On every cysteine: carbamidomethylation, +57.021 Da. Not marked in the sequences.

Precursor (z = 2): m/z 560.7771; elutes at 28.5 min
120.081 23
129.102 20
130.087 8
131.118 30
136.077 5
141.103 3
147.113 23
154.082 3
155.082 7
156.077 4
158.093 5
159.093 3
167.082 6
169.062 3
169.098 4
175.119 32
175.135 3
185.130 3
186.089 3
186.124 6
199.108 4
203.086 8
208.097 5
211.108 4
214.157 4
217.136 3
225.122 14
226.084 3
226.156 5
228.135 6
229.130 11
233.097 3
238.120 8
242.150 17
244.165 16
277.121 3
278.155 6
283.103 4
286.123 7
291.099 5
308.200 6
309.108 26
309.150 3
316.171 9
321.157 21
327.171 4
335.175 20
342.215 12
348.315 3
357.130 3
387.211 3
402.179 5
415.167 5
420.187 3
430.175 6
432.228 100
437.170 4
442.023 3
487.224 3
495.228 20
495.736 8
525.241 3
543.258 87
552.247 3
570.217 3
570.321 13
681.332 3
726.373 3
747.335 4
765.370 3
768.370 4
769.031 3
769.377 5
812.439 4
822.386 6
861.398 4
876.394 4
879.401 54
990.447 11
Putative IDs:
- IQGGGFEPGMK (0.99)
Chemical formula: C49H77N13O15S
Calculated mass: 1119.5383 Da
Precursor error: +1.2 ppm
Share of listed intensity explained: 56%
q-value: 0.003
Organism: Escherichia coli
Measured neutral mass: 1119.540 Da
Ions assigned:
432.228: y4
543.258: b6-17
879.401: y9
120.081: immonium F
147.113: y1
495.228: y10-18(2+)
129.102: y1-18
335.175: y3
242.150: b2
225.122: b2-17
990.447: y10-17
130.087: y1-17
155.082: int PG
286.123: int PGM
822.386: y8
278.155: y2
415.167: int EPGM
158.093: int QG-28
861.398: y9-18
747.335: y7-18
214.157: a2
768.370: b8-18
765.370: y7
186.089: int QG
277.121: int FE

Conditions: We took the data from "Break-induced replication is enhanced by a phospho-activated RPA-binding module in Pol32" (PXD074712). Species listed for the study: Escherichia coli and Saccharomyces cerevisiae. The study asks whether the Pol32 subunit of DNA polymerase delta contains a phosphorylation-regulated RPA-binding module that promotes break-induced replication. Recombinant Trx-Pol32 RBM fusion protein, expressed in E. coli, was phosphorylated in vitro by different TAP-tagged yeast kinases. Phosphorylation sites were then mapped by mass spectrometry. Conditions of this sample: material: recombinant Trx-Pol32 RBM (aa 248-264) fusion protein expressed in E. coli; treatment: in vitro kinase reaction with TAP-tagged Cdc7. The peptides come from proteins digested with trypsin. Precursors were fragmented using HCD; instrument: Orbitrap Exploris 480.